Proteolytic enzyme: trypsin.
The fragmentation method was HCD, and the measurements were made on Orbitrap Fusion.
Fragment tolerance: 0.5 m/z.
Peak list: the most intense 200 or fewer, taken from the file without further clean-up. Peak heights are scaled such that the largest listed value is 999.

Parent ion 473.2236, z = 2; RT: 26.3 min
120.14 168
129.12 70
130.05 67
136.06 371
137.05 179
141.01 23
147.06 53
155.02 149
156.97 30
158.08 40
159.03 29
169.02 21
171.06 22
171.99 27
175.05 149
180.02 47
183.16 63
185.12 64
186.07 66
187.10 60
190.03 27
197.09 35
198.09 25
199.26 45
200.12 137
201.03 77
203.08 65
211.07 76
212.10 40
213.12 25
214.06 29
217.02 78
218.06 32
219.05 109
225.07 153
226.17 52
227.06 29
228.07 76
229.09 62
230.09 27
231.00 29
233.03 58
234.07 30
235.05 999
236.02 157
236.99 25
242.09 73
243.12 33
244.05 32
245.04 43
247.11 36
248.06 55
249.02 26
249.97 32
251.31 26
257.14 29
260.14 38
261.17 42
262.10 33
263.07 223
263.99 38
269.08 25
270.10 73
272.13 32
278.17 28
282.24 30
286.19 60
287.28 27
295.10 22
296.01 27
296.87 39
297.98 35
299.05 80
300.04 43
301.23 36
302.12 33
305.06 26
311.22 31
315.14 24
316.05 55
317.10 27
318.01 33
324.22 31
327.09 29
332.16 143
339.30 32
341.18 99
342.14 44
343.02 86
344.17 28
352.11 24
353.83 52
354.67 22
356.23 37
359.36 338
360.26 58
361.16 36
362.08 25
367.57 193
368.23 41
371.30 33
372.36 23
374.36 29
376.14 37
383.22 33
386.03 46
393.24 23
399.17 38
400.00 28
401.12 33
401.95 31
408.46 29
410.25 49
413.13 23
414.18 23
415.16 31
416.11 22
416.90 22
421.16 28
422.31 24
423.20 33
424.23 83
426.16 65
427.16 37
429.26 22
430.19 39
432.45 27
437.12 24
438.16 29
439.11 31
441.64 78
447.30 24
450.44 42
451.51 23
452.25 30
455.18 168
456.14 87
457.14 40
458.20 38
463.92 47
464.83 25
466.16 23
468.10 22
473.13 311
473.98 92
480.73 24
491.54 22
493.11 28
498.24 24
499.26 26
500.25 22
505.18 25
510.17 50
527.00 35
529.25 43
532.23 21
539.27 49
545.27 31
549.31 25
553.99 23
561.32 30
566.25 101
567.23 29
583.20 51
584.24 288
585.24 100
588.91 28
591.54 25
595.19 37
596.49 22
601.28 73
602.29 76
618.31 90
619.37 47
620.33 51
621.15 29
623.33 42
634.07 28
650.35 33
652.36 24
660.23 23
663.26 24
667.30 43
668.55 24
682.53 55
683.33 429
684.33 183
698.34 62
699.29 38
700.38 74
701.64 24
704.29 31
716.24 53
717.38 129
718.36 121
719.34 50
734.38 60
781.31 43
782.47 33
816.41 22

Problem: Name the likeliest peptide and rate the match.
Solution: DFVENADK[Label:13C(6)15N(2)], 99%

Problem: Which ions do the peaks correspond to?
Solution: [(120.14, "imm F"), (155.02, "y_1+"), (235.05, "a_2+"), (245.04, "b_2-H2O+"), (263.07, "b_2+"), (270.10, "y_2+"), (341.18, "y_3+"), (455.18, "y_4+"), (566.25, "y_5-H2O+"), (584.24, "y_5+"), (585.24, "y_5+ isotope"), (683.33, "y_6+"), (684.33, "y_6+ isotope")]

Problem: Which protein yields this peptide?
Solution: Protein SSD1 (SSD1, P24276), residues 604 to 611.